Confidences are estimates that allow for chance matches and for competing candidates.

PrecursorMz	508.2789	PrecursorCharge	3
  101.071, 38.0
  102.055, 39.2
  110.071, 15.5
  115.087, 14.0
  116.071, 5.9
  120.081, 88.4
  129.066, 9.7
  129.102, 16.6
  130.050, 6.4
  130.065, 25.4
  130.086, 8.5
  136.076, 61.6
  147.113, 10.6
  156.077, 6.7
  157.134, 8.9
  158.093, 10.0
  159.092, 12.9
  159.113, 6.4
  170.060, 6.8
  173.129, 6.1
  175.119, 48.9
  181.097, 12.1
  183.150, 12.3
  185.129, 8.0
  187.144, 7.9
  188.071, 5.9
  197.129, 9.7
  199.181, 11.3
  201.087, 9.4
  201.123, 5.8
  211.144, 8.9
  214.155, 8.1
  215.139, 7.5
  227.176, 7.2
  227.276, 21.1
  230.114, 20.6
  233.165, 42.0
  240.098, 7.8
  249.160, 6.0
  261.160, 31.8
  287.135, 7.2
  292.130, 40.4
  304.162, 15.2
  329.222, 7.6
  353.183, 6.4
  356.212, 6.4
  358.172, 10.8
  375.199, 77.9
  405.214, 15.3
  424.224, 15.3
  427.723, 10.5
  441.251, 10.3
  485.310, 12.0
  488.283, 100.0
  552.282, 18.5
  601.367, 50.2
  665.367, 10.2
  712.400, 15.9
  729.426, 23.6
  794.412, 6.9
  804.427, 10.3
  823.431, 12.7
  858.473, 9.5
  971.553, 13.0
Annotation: Q immonium 101.07, E immonium 102.06, F immonium 120.08, Y immonium 136.08, internal-LA-CO 157.13, y1-NH3 158.09, y1 175.12, internal-LA 185.13, internal-LL-CO 199.18, internal-AE 201.09, internal-LL 227.18, a2 233.17, b2 261.16, y2-NH3 287.14, internal-YQ 292.13, y2 304.16, y6-H2O++ 356.21, y3-NH3 358.17, y3 375.20, internal-LYQ 405.21, b3 424.22, y4 488.28, b4 552.28, y5 601.37, b5 665.37, y6-NH3 712.40, y6 729.43, b6 794.41, y7 858.47, y8 971.55
Possible peptides:
1. FLYQLEQLLAER | probable
Chemical formula: C71H111N17O20
Monoisotopic mass: 1521.8191 Da
Precursor error: -2.8 ppm
Matched intensity: 70%
Bond coverage: 10 of 11
Specificity: one end was not made by the enzyme
Order not shown by the fragments: F1-L2

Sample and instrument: enzyme=trypsin. Precursors were fragmented using HCD.